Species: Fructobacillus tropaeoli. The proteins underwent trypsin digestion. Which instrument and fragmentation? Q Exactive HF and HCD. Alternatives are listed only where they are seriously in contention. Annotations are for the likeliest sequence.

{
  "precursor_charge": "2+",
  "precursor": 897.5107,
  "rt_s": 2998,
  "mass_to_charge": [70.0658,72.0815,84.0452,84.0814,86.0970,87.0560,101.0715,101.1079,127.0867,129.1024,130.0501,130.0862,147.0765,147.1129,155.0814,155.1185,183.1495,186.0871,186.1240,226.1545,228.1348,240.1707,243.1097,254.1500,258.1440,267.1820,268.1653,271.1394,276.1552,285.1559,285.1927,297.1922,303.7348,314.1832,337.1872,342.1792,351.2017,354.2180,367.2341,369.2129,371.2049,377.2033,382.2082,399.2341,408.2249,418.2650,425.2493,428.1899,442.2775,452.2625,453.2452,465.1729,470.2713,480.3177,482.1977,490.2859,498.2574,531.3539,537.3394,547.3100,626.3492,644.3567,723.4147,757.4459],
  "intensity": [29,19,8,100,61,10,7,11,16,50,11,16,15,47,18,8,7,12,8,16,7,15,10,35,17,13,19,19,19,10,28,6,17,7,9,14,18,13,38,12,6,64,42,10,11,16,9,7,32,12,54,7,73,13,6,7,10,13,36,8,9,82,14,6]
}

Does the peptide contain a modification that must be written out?
No, there is none to report.

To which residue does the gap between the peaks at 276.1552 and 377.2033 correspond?
The gap is 101.0481, which matches threonine (T), residue mass 101.0477.

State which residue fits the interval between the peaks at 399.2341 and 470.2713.
Observed 71.0372, residue mass 71.0371, matched to alanine (A).

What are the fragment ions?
{"imm K-NH3": 84.08, "y6": 644.36, "b5": 470.27, "y3": 377.20, "imm L/I": 86.10, "b5-NH3": 453.25, "y1-H2O": 129.10, "y1": 147.11, "b4-NH3": 382.21, "int. PGV": 254.15, "a5": 442.28, "imm P": 70.07, "b3": 285.19, "y2": 276.16, "imm V": 72.08, "int. GVN": 271.14, "b3-NH3": 268.17, "int. PG": 155.08, "y2-H2O": 258.14, "int. PG-CO": 127.09, "y1-NH3": 130.09, "int. GVNA": 342.18, "b8": 723.41, "b3-H2O": 267.18, "int. NA": 186.09, "b5-H2O": 452.26, "int. PGIT": 369.21, "a1": 101.11, "int. PGITE": 498.26, "b4": 399.23, "int. VNA": 285.16, "imm N": 87.06, "y6-H2O": 626.35, "imm E-H2O": 84.05, "y5": 547.31, "b2": 186.12, "int. IN": 228.13, "y4": 490.29, "y7": 757.45}

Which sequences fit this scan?
KGVNAPGVSINLPGITEK (99%)

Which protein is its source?
Pyruvate kinase (FTRO_0020520, A0A3F3GXP2), residues 157 to 174.

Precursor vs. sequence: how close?
Error +1.2 ppm vs. calculated m/z 897.5096.

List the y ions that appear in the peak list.
y1, y2, y3, y4, y5, y6 and y7.